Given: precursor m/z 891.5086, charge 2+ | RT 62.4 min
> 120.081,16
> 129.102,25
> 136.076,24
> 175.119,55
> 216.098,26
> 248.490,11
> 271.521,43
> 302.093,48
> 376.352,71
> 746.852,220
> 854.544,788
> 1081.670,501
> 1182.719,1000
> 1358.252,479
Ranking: {"TGGLGDVTGGLPIELVKR": "90%"}
Molecular formula: C78H136N22O25 | Precursor error: -1.2 ppm | Share of listed intensity explained: 72% | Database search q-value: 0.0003 | Observed mass: 1781.003 Da | Order not shown by the fragments: T1-G3, L4-V7, G9-L11, P12-K17
Peaks accounted for:
175.119 y1
854.544 y7
1081.670 y10
1182.719 y11
216.098 b3

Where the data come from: Species sampled: Chlamydomonas reinhardtii. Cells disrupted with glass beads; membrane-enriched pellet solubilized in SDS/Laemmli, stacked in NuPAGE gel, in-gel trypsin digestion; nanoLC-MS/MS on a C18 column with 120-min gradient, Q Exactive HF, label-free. Conditions of this sample: material: cells, membrane-enriched pellet; treatment: control (UV-B blocked); time: 16 h; medium: High Salt Medium. Peptides were generated by digestion with trypsin. The experiment used Q Exactive HF as its mass spectrometer.